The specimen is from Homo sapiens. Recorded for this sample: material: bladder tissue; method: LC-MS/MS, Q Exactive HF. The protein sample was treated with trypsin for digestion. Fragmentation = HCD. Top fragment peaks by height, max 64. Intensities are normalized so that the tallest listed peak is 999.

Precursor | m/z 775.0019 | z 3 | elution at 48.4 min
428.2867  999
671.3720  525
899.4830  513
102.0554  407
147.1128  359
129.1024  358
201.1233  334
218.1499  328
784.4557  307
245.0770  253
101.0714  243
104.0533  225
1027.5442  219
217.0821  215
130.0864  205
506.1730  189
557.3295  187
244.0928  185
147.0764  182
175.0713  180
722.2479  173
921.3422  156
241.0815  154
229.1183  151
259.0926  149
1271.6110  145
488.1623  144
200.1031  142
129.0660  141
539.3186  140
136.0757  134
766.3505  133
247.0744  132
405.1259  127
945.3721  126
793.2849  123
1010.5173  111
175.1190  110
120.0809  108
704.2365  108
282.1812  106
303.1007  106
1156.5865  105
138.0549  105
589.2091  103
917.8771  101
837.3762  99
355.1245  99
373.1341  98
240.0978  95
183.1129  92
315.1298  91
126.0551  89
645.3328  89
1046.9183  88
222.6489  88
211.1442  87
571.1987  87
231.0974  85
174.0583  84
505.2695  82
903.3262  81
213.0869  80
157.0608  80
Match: SSDDTTDAQMDEQDLNEPLAK
Confidence: high
Next best: none found
Mods: none; Formula: C92H147N25O43S; Calculated monoisotopic mass: 2321.9805 Da; Error: +1.4 ppm; Bonds covered: 16 of 20; From protein: Sarcolemmal membrane-associated protein (SLMAP, Q14BN4); Location: 458-478; Taxon: Homo sapiens; Order not fixed by the main ion series: T6-D7, P18-L19
Ions assigned: imm Q (101.0714), imm E (102.0554), imm M (104.0533), y(1)-H2O (129.1024), y(1)-NH3 (130.0864), a(2) (147.0764), y(1) (147.1128), b(2)-H2O (157.0608), b(2) (175.0713), internal AQ (200.1031), y(2)-NH3 (201.1233), internal PL (211.1442), internal DT (217.0821), y(2) (218.1499), internal DL (229.1183), internal QD (244.0928), internal DE (245.0770), internal MD (247.0744), internal PLA (282.1812), internal DAQ (315.1298), internal DEQ-H2O (355.1245), internal DEQ (373.1341), b(4) (405.1259), y(4) (428.2867), b(5)-H2O (488.1623), y(9)-H2O++ (505.2695), b(5) (506.1730), y(5)-H2O (539.3186), y(5) (557.3295), b(6)-H2O (589.2091), y(6) (671.3720), b(7)-H2O (704.2365), b(7) (722.2479), y(7) (784.4557), b(8) (793.2849), y(8) (899.4830), b(9)-H2O (903.3262), b(9) (921.3422), y(9)-NH3 (1010.5173), y(9) (1027.5442), y(10) (1156.5865), y(11) (1271.6110)